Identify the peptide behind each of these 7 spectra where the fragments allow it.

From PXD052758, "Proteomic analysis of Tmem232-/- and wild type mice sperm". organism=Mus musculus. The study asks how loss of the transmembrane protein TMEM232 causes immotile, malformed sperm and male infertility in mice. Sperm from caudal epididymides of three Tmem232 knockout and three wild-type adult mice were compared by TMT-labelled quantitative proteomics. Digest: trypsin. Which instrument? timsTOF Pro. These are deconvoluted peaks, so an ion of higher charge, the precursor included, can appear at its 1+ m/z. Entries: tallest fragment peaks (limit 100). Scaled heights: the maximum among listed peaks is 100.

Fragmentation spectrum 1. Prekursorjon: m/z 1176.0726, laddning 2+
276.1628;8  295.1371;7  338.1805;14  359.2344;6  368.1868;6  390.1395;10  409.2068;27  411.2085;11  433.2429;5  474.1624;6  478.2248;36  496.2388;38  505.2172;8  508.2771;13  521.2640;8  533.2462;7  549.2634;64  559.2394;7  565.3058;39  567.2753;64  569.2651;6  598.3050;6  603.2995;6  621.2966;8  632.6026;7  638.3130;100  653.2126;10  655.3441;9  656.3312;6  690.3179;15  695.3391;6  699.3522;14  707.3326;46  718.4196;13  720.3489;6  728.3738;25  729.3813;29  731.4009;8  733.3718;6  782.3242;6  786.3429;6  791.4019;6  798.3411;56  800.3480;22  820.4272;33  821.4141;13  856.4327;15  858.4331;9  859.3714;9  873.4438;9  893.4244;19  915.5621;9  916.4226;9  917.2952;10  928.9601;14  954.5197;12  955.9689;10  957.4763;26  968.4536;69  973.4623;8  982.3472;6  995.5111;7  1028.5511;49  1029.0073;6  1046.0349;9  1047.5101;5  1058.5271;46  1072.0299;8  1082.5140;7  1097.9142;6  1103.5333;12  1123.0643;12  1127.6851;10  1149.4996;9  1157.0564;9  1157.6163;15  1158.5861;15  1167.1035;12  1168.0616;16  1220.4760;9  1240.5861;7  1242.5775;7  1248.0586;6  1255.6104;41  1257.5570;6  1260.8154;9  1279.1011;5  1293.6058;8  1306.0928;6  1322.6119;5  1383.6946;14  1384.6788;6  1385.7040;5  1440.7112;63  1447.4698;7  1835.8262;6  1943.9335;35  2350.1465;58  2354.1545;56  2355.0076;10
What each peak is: 338.18 [y2] | 409.21 [b4] | 478.22 [b5-H2O] | 496.24 [b5] | 549.26 [b6-H2O] | 565.31 [y5] | 567.28 [b6] | 621.30 [b7-NH3] | 638.31 [b7] | 728.37 [y6] | 798.34 [b8] | 856.43 [y7] | 893.42 [b9-H2O] | 957.48 [y8] | 968.45 [b10] | 1047.51 [b11-H2O] | 1058.53 [y9] | 1072.03 [y20++] | 1293.61 [b13] | 1383.69 [y12] | 1440.71 [y13]
Match: (-17.03)-QPSLSAAC(+57.02)LGPEVTTQYGGLYR (confidence 0.99)
Precursor mass error: +1.8 ppm
Source protein: Acylamino-acid-releasing enzyme (Apeh, Q8R146)

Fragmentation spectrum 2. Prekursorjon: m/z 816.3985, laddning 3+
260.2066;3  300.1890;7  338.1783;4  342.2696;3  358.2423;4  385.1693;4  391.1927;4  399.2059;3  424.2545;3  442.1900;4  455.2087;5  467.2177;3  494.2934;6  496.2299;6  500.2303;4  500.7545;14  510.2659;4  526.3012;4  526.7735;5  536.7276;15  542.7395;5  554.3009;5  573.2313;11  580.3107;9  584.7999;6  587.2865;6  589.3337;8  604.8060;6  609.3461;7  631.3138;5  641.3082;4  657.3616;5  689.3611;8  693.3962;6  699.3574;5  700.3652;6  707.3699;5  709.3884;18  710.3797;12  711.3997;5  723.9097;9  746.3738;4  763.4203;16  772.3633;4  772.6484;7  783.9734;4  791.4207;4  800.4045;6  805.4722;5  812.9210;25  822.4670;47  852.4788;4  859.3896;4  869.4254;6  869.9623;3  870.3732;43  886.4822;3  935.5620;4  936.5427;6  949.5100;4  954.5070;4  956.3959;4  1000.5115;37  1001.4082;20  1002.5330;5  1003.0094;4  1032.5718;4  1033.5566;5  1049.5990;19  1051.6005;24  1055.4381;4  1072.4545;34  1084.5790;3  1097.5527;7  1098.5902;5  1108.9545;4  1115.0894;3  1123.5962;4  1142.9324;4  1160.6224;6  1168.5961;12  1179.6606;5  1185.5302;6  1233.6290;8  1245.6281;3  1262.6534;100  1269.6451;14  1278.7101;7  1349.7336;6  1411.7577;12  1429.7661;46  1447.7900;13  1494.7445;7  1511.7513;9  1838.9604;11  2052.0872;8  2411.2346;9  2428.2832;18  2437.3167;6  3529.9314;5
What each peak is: 536.73 [b9++] | 641.31 [b5] | 763.42 [y7] | 870.37 [b7] | 949.51 [y9] | 1001.41 [b8] | 1055.44 [b9-NH3] | 1072.45 [b9] | 1185.53 [b10] | 1245.63 [y12-NH3] | 1262.65 [y12] | 1429.77 [y14-NH3]
Match: HNLFEDNMALPSESVSSLTDLK (confidence 0.90)
Precursor mass error: +2.1 ppm
Source protein: Protein Niban 1 (Niban1, Q3UW53)

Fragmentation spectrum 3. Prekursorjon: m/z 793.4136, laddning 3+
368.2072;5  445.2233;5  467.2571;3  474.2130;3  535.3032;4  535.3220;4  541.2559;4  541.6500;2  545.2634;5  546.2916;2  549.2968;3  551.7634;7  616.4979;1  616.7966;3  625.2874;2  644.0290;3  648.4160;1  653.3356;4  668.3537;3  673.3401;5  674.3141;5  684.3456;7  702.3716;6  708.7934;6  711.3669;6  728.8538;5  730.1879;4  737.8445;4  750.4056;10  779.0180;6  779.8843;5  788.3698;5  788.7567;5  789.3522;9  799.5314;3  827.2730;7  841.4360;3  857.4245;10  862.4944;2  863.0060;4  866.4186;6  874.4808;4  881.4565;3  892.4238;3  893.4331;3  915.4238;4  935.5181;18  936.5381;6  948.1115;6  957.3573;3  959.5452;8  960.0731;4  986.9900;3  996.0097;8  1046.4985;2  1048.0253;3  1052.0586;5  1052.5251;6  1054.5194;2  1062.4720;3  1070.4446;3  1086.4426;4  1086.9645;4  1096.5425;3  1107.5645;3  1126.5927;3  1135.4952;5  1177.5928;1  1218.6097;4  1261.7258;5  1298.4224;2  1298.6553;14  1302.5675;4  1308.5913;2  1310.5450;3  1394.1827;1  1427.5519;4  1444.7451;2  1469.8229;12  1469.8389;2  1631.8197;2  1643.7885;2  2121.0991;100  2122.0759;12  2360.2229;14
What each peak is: 535.32 [y4] | 648.42 [y5] | 750.41 [y19+++] | 779.88 [b13++] | 857.42 [b15-NH3++] | 892.42 [b7-NH3] | 893.43 [b7-NH3 13C] | 935.52 [y8] | 1046.50 [b8] | 1052.06 [y18-H2O++] | 1052.53 [y18-NH3++] | 1107.56 [b19-H2O++] | 1261.73 [y11] | 1469.82 [y13] | 2121.10 [y18]
Match: EKPDYYLHANLVDTALQFLK (confidence 0.90)
Precursor mass error: -5.4 ppm
Source protein: LRP2-binding protein (Lrp2bp, Q9D4C6)

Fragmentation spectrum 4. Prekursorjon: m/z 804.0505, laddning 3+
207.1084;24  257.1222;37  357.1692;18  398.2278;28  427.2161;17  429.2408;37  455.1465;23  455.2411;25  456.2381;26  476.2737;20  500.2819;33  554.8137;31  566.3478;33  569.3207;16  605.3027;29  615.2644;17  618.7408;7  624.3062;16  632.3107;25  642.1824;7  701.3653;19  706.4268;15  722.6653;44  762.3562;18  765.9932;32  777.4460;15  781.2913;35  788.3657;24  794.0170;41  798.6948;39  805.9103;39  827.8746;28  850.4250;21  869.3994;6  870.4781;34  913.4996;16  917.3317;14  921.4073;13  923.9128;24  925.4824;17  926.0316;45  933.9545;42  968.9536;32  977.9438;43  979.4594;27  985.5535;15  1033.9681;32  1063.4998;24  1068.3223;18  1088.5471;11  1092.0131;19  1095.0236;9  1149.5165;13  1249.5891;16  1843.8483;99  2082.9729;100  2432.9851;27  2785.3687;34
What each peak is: 456.24 [b4] | 476.27 [y4] | 569.32 [b5] | 921.41 [y15++] | 925.48 [y8] | 968.95 [y16-H2O++] | 977.94 [y16++] | 1088.55 [y9] | 2082.97 [y17]
Match: IDVQLLDFSMC(+57.02)YPQHSSLEK (confidence 0.90)
Precursor mass error: -2.0 ppm

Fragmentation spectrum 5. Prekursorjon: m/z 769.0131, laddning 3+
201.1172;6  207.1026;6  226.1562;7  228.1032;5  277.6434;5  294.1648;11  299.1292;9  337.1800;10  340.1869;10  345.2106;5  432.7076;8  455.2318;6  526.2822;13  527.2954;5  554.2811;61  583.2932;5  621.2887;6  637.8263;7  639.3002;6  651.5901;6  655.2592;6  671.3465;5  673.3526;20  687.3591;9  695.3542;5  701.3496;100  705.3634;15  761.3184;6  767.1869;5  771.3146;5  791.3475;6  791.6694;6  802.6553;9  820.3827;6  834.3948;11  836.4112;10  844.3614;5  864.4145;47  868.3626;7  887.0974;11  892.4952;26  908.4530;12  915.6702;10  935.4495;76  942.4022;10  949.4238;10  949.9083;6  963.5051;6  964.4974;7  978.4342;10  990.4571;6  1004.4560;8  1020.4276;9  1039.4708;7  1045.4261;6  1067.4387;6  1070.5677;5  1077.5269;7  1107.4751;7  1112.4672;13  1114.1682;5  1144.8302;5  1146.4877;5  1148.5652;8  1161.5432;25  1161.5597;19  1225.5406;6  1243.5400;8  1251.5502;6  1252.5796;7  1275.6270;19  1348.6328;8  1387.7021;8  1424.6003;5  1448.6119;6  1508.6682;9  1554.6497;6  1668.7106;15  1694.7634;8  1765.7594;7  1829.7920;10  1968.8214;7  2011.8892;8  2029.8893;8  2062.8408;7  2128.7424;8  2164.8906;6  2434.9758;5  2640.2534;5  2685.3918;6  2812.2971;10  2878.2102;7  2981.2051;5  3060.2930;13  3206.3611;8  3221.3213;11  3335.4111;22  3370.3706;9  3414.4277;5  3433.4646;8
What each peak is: 432.71 [y7++] | 583.29 [y10++] | 639.30 [y11-NH3++] | 655.26 [b5] | 864.41 [y7] | 949.42 [y16++] | 1148.57 [y10-NH3] | 1424.60 [b12-NH3] | 2011.89 [b17-H2O] | 2029.89 [b17]
Match: M(+15.99)LFC(+57.02)SPQMETSLELTNMTR (confidence 0.80) or MLFC(+57.02)SPQM(+15.99)ETSLELTNMTR (confidence 0.10)
The peaks do not settle the modification site.
Source protein: Olfactory receptor (Or6z6, Q8VF33)

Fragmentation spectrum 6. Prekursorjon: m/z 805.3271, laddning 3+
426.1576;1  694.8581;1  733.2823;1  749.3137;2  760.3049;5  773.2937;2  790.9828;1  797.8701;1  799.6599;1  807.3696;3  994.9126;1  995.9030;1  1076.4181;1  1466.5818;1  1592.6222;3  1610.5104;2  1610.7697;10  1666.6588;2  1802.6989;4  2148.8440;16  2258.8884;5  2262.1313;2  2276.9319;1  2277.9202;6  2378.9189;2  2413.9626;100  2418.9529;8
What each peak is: 426.16 [b3] | 733.28 [y11++] | 749.31 [b6] | 799.66 [precursor-NH3+++] | 994.91 [y16++] | 1802.70 [y14] | 2148.84 [y17] | 2258.89 [y18-H2O] | 2276.93 [y18] | 2413.96 [precursor]
Match: HQC(+57.02)SVHAEC(+57.02)RDYATGFC(+57.02)C(+57.02)R (confidence 0.90)
Precursor mass error: +1.1 ppm
Source protein: Nidogen-1 (Nid1, P10493)

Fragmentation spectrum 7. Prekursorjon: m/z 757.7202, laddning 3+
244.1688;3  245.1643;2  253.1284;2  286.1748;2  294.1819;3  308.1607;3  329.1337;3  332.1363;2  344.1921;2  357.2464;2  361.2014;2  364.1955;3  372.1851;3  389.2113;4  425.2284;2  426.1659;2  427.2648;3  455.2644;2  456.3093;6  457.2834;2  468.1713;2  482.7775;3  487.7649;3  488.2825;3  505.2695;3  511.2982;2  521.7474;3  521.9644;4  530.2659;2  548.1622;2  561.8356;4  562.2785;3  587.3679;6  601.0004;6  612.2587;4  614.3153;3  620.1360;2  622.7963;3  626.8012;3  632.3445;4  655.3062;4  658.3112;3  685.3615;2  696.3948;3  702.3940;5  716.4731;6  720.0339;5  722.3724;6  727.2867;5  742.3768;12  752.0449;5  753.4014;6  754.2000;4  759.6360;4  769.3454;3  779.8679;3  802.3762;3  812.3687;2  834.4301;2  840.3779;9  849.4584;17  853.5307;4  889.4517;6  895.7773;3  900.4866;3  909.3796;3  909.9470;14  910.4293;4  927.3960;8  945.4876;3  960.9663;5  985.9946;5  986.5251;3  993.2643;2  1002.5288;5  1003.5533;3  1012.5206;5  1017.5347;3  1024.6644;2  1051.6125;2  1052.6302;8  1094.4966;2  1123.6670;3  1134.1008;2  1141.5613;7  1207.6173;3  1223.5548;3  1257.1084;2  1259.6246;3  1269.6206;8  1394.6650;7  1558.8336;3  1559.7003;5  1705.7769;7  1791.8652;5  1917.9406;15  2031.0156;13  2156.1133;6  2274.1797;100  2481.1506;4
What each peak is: 294.18 [y5++] | 344.19 [a4] | 372.19 [b4] | 425.23 [y7++] | 426.17 [internal YFD] | 562.28 [y9-H2O++] | 587.37 [y5] | 614.32 [b6] | 626.80 [y10-NH3++] | 685.36 [y6-NH3] | 702.39 [y6] | 742.38 [b7] | 752.04 [precursor-NH3+++] | 849.46 [y7] | 889.45 [b8] | 985.99 [y16++] | 1002.53 [b9] | 1012.52 [y8] | 1141.56 [y9] | 1259.62 [b11] | 1269.62 [y10] | 2156.11 [y18]
Match: DGKALEQFLQEYFDGNLKR (confidence 0.99)
Precursor mass error: +2.5 ppm
Source protein: Protein disulfide-isomerase A3 (Pdia3, P27773)